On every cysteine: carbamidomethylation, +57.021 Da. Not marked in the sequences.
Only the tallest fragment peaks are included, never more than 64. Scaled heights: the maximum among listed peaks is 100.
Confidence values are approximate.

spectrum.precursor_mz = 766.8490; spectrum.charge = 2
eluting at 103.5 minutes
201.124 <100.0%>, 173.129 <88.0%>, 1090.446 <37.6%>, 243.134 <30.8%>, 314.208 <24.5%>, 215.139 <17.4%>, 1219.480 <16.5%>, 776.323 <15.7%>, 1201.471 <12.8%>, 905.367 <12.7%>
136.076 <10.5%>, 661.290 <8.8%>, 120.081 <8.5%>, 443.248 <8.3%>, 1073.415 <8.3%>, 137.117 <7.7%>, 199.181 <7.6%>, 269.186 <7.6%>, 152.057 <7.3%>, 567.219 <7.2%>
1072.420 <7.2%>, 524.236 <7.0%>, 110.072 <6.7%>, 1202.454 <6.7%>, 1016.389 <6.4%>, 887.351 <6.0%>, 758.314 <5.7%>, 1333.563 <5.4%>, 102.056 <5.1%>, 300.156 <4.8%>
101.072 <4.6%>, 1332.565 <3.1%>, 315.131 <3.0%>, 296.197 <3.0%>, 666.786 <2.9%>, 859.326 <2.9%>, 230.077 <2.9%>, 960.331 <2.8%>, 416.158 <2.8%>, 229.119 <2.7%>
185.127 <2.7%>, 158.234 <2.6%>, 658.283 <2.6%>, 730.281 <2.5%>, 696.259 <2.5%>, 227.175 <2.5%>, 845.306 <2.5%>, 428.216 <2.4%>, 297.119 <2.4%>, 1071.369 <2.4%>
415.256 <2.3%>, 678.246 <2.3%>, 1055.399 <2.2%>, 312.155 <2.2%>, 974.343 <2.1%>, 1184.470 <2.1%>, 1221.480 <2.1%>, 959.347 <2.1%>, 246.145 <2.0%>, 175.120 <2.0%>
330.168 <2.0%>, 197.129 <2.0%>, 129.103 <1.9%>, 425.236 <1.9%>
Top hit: SLLEGQEDHYN[Deamidated]NL - very likely or SLLEGQEDHYNN[Deamidated]L - long shot
Too few site-determining ions to place the modification firmly.
Mods: deamidation on N11; Molecular formula: C65H97N17O26; Precursor mass error: +2.9 ppm; Bonds covered: 8 of 12; Taxon: Homo sapiens
Fragment assignments (best match):
201.124 <100.0%> "b2", 173.129 <88.0%> "a2", 1090.446 <37.6%> "y9", 243.134 <30.8%> "int(LE)", 314.208 <24.5%> "b3", 215.139 <17.4%> "int(LE-CO)", 1219.480 <16.5%> "y10", 776.323 <15.7%> "y6", 1201.471 <12.8%> "y10-H2O", 905.367 <12.7%> "y7"
136.076 <10.5%> "Imm-Y", 661.290 <8.8%> "y5", 120.081 <8.5%> "n/a", 443.248 <8.3%> "b4", 1073.415 <8.3%> "y9-NH3", 137.117 <7.7%> "n/a", 199.181 <7.6%> "int(LL-CO)", 269.186 <7.6%> "n/a", 152.057 <7.3%> "n/a", 567.219 <7.2%> "n/a"
1072.420 <7.2%> "n/a", 524.236 <7.0%> "y4", 110.072 <6.7%> "Imm-H", 1202.454 <6.7%> "y10-NH3", 1016.389 <6.4%> "y8-NH3", 887.351 <6.0%> "y7-H2O", 758.314 <5.7%> "y6-H2O", 1333.563 <5.4%> "n/a", 102.056 <5.1%> "Imm-E", 300.156 <4.8%> "int(LEG)"
101.072 <4.6%> "Imm-Q", 1332.565 <3.1%> "y11", 315.131 <3.0%> "int(EGQ)", 296.197 <3.0%> "b3-H2O", 666.786 <2.9%> "y11^2", 859.326 <2.9%> "n/a", 230.077 <2.9%> "int(N[Deamidated]N)", 960.331 <2.8%> "n/a", 416.158 <2.8%> "int(DHY)", 229.119 <2.7%> "y2-NH3"
185.127 <2.7%> "n/a", 158.234 <2.6%> "n/a", 658.283 <2.6%> "y11-NH3^2", 730.281 <2.5%> "n/a", 696.259 <2.5%> "n/a", 227.175 <2.5%> "int(LL)", 845.306 <2.5%> "n/a", 428.216 <2.4%> "int(LEGQ)", 297.119 <2.4%> "int(EGQ-H2O)", 1071.369 <2.4%> "n/a"
415.256 <2.3%> "a4", 678.246 <2.3%> "n/a", 1055.399 <2.2%> "n/a", 312.155 <2.2%> "n/a", 974.343 <2.1%> "n/a", 1184.470 <2.1%> "n/a", 1221.480 <2.1%> "n/a", 959.347 <2.1%> "n/a", 246.145 <2.0%> "y2", 175.120 <2.0%> "n/a"
330.168 <2.0%> "n/a", 197.129 <2.0%> "n/a", 129.103 <1.9%> "n/a", 425.236 <1.9%> "b4-H2O"

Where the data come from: The sample material stems from Homo sapiens. Ions fragmented via HCD.